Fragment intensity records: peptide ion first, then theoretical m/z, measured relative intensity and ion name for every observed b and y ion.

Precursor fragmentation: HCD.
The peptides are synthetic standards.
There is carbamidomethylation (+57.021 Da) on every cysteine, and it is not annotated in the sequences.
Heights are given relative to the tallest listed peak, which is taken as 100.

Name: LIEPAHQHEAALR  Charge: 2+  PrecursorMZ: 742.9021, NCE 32
175.12 13 y1
227.18 20 b2
288.20 2 y2
356.22 4 b3
359.24 2 y3
430.28 9 y4
481.25 25 y8^2
516.77 8 y9^2
559.32 7 y5
565.30 100 y10^2
629.82 12 y11^2
661.37 3 b6
686.36 5 y12^2
696.38 23 y6
789.43 3 b7
824.44 20 y7
961.50 12 y8
1032.53 6 y9
1055.53 2 b9
1129.59 29 y10
1258.63 10 y11
1310.69 1 b12

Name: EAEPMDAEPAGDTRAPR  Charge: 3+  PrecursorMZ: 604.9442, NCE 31
201.09 9 b2
300.68 17 y5^2
330.13 3 b3
470.75 37 y9^2
535.27 12 y10^2
570.79 39 y11^2
600.36 6 y5
628.30 53 y12^2
693.83 31 y13^2
742.35 100 y14^2
806.87 7 y15^2
842.39 1 y16^2
940.50 3 y9

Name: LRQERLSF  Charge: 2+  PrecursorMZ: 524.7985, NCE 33
166.09 55 y1
253.12 50 y2
270.19 21 b2
342.20 56 b5^2
398.25 7 b3
398.74 15 b6^2
442.26 46 b7^2
468.26 17 y7^2
522.30 28 y4
527.29 29 b4
651.35 21 y5
779.40 100 y6

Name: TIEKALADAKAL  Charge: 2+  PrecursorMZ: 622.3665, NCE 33
132.10 17 y1
203.14 44 y2
215.14 6 b2
331.23 50 y3
344.18 63 b3
402.27 59 y4
472.28 11 b4
517.30 11 y5
543.31 100 b5
556.82 96 b11^2
588.34 30 y6
656.40 41 b6
701.42 14 y7
727.43 23 b7
772.46 39 y8
842.46 58 b8
900.55 42 y9
913.50 39 b9
1041.59 12 b10

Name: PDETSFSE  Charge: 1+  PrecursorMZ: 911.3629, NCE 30
213.09 60 b2
235.09 12 y2
342.13 100 b3
382.16 7 y3
443.18 54 b4
530.21 31 b5
677.28 8 b6
764.31 8 b7

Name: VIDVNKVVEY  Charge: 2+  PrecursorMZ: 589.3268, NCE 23
182.08 36 y1
213.16 34 b2
311.12 12 y2
328.19 15 b3
384.73 1 b7^2
410.19 5 y3
427.26 3 b4
434.27 2 b8^2
498.79 9 b9^2
539.79 3 y9^2
541.30 2 b5
637.36 3 y5
669.39 5 b6
751.40 17 y6
768.46 17 b7
850.47 13 y7
867.53 37 b8
965.49 100 y8
996.57 29 b9
1078.58 7 y9

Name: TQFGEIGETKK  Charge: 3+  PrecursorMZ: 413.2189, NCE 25
147.11 10 y1
188.63 2 y3^2
230.11 43 b2
275.21 4 y2
281.66 13 y5^2
338.21 11 y6^2
376.26 13 y3
377.18 4 b3
402.73 3 y7^2
431.24 24 y8^2
434.20 3 b4
504.77 100 y9^2
562.32 66 y5
563.25 14 b5
568.80 7 y10^2
675.40 20 y6
804.45 7 y7
861.47 15 y8

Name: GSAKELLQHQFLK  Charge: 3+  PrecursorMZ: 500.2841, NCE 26
145.06 16 b2
147.11 100 y1
260.20 9 y2
336.70 53 y5^2
344.19 6 b4
350.21 3 b7^2
400.72 16 y6^2
407.27 19 y3
457.27 19 y7^2
473.24 22 b5
482.76 28 b9^2
513.81 25 y8^2
535.32 38 y4
546.79 59 b10^2
578.33 41 y9^2
586.32 69 b6
620.33 100 b11^2
642.38 94 y10^2
672.38 100 y5
676.87 100 b12^2
677.90 78 y11^2
699.40 59 b7
800.44 44 y6
827.46 25 b8

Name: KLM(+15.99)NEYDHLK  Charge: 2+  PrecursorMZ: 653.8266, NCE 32
147.11 33 y1
242.19 20 b2
260.20 41 y2
389.22 8 b3
397.26 53 y3
512.28 11 y4
524.23 100 b8^2
533.24 12 y8^2
580.77 20 b9^2
589.78 19 y9^2
632.31 15 b5
675.35 21 y5
795.37 5 b6
804.39 11 y6
910.40 75 b7
918.43 27 y7
1047.46 29 b8
1065.47 29 y8
1160.54 8 b9
1178.55 21 y9